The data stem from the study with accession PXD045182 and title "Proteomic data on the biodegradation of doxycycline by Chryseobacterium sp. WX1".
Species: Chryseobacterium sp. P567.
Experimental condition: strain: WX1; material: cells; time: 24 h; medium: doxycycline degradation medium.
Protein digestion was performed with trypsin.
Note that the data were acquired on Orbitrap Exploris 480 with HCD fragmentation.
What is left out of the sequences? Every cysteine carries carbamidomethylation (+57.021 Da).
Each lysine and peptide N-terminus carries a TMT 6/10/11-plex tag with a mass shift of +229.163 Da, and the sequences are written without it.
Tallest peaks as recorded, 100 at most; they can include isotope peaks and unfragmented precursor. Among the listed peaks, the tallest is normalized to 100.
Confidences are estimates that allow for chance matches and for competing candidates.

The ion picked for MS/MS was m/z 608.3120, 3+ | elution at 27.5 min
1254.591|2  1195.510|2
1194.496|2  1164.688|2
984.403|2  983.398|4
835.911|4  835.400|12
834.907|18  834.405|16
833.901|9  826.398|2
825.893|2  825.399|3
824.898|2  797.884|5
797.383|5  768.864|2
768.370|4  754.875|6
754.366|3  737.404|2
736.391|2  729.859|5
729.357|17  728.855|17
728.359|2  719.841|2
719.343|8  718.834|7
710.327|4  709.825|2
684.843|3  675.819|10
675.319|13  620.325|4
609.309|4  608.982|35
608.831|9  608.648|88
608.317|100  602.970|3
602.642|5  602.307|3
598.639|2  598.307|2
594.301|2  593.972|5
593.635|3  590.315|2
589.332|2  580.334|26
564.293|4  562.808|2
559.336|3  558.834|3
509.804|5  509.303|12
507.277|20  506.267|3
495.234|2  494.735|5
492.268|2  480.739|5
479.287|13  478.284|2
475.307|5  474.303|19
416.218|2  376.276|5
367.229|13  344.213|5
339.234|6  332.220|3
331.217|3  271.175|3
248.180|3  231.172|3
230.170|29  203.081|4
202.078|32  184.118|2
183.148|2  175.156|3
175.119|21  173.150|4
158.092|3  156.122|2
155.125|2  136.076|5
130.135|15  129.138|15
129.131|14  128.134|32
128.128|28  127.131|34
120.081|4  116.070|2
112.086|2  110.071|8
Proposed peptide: HPGTSQEVFDSVIR plus a sodium ion in place of a proton (+21.982 Da), site not determined
Estimated confidence: good
Source protein: 3-hydroxyacyl-CoA dehydrogenase (EU348_03945, A0A411DJ02)
Position in protein: 157-170
Ions assigned: [(608.32, "p^3"), (608.65, "p^3 M+1"), (608.98, "p^3 M+2"), (127.13, "reporter ion"), (128.13, "reporter ion"), (230.17, "cleaved tag"), (128.13, "reporter ion"), (175.12, "y(1)"), (474.30, "y(4)"), (728.86, "y(13)^2"), (729.36, "y(13)^2 M+1"), (130.14, "reporter ion"), (129.14, "reporter ion"), (129.13, "reporter ion"), (367.23, "b(1)"), (675.32, "b(10)^2"), (675.82, "b(10)^2 M+1"), (110.07, "immonium H"), (718.83, "b(11)^2"), (339.23, "a(1)"), (494.74, "b(7)^2"), (602.64, "p-17^3"), (729.86, "y(13)^2 M+2"), (475.31, "y(4) M+1"), (120.08, "immonium F"), (768.37, "b(12)^2"), (710.33, "b(11)-17^2"), (602.31, "p-18^3"), (158.09, "y(1)-17"), (271.18, "y(2)-17"), (231.17, "cleaved tag M+1"), (602.97, "p-17^3 M+1"), (709.83, "b(11)-18^2"), (495.23, "b(7)^2 M+1"), (736.39, "y(6)"), (184.12, "b(1)^2"), (112.09, "immonium R-17"), (589.33, "y(5)")]